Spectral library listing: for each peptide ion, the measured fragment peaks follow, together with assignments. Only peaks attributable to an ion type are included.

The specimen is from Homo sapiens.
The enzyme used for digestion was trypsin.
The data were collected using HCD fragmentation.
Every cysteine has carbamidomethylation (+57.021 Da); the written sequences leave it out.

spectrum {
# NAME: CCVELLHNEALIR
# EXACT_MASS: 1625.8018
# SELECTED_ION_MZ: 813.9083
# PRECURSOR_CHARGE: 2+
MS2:
852.469[100] = y7
321.069[80] = b2
965.553[71] = y8
1207.680[52] = y10
1078.637[45] = y9
549.180[44] = b4
420.137[44] = b3
715.410[43] = y6
175.119[31] = y1
1306.749[31] = y11
472.324[20] = y4
133.043[18] = a1
389.149[11] = internal-CVE
293.074[11] = a2
662.264[10] = b5
601.368[10] = y5
634.272[9] = a5
229.118[8] = internal-VE
1189.670[7] = y10-H2O
835.442[7] = y7-NH3
426.738[7] = y7²⁺
232.112[7] = internal-CV-CO
392.142[7] = a3
401.288[7] = y3
288.204[6] = y2
805.397[6] = parent-NH3²⁺
521.185[6] = a4
110.071[5] = imm. H
260.107[5] = internal-CV
342.203[5] = internal-VEL
}
Estimated probability: 99%